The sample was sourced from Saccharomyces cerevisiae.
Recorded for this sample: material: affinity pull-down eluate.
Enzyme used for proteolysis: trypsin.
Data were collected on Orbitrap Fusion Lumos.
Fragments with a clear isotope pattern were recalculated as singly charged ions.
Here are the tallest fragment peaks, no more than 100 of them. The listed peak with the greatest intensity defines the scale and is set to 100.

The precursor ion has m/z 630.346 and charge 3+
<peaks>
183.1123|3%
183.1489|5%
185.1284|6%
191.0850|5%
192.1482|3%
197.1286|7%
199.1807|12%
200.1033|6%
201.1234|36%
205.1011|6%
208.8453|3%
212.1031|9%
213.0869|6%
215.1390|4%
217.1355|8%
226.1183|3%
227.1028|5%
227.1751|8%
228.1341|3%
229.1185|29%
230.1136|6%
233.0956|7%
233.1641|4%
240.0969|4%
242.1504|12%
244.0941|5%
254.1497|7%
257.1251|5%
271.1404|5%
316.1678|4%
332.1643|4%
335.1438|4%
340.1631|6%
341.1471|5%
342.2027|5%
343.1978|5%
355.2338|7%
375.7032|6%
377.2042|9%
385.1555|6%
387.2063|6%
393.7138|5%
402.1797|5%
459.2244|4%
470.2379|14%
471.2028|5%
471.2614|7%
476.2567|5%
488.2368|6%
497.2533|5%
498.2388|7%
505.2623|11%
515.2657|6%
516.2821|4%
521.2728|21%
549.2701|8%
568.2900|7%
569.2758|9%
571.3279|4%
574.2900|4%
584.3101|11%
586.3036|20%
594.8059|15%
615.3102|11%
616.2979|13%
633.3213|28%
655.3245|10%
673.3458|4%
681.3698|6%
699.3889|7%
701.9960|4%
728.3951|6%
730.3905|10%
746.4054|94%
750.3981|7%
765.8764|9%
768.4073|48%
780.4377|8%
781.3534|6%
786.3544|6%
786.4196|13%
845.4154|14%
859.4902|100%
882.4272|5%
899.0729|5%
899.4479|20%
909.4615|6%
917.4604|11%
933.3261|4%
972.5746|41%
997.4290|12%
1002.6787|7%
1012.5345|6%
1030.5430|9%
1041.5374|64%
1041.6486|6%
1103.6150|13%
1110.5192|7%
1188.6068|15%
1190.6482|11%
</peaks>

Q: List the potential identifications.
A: QAAMIALSMILIQQTEK
Match confidence: 99%
Runners-up: none found

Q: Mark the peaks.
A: 183.1123 [int LS-H2O], 185.1284 [int IA], 199.1807 [int IL-CO], 200.1033 [b2], 201.1234 [int LS], 212.1031 [int QT-H2O], 227.1751 [int IL], 230.1136 [int QT], 242.1504 [int IQ], 257.1251 [int QQ], 271.1404 [b3], 316.1678 [int AMI], 332.1643 [int LSM], 355.2338 [int LIQ], 377.2042 [y3], 385.1555 [b4-NH3], 387.2063 [int AAMI], 402.1797 [b4], 488.2368 [y4-NH3], 497.2533 [b5-H2O], 498.2388 [b5-NH3], 505.2623 [y4], 515.2657 [b5], 568.2900 [b6-H2O], 569.2758 [b6-NH3], 586.3036 [b6], 615.3102 [y5-H2O], 616.2979 [y5-NH3], 633.3213 [y5], 681.3698 [b7-H2O], 699.3889 [b7], 728.3951 [y6-H2O], 746.4054 [y6], 768.4073 [b8-H2O], 786.4196 [b8], 859.4902 [y7], 899.4479 [b9-H2O], 917.4604 [b9], 972.5746 [y8], 1012.5345 [b10-H2O], 1030.5430 [b10], 1103.6150 [y9], 1190.6482 [y10]

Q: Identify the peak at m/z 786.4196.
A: m/z 786.4196 is identified as b8, representing the first 8 residues (QAAMIALS), charge 1+.